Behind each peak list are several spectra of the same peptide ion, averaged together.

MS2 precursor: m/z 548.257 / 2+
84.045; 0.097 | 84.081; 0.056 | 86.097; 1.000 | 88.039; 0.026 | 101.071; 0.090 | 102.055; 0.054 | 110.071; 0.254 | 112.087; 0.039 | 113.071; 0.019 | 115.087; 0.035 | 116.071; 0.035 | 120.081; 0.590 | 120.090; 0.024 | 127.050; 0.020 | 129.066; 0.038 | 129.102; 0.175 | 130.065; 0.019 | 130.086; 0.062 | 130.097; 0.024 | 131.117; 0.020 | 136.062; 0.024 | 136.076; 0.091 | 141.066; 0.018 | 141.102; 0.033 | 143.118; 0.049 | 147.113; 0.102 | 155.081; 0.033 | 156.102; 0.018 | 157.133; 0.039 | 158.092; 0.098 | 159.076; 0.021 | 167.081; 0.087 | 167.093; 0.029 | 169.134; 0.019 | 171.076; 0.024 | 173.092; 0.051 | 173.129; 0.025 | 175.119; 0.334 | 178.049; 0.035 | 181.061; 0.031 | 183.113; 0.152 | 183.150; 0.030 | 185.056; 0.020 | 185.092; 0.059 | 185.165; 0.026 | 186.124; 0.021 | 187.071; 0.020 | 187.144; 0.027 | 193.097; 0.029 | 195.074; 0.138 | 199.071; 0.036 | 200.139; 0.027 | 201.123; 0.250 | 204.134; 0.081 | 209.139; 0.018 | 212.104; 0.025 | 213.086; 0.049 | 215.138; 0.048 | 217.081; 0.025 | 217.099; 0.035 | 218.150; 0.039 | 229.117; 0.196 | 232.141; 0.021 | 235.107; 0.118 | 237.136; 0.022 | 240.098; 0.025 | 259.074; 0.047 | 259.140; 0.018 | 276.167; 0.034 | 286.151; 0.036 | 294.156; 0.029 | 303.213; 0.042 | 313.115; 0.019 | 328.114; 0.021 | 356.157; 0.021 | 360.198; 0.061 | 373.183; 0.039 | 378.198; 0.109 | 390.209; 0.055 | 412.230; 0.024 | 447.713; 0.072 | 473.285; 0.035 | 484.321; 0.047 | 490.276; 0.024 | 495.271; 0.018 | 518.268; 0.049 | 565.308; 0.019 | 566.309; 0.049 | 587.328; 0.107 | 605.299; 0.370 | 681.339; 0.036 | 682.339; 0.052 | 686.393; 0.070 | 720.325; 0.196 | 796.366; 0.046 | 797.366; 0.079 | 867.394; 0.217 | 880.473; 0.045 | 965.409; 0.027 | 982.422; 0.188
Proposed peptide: IDFDSQNTR 99%
Bond coverage: 8 of 8
Residues whose order the peaks leave open: none
Peak annotations: {"175.119": "y1", "276.167": "y2", "390.209": "y3", "518.268": "y4", "605.299": "y5", "720.325": "y6", "867.394": "y7", "982.422": "y8", "229.117": "b2", "158.092": "y1-NH3", "259.140": "y2-NH3", "373.183": "y3-NH3", "201.123": "a2", "84.045": "Q-NH3 immonium", "86.097": "L/I immonium", "88.039": "D immonium", "101.071": "Q immonium", "112.087": "R-NH3 immonium", "120.081": "F immonium"}

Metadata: Derived from Escherichia coli. Precursors were fragmented using HCD.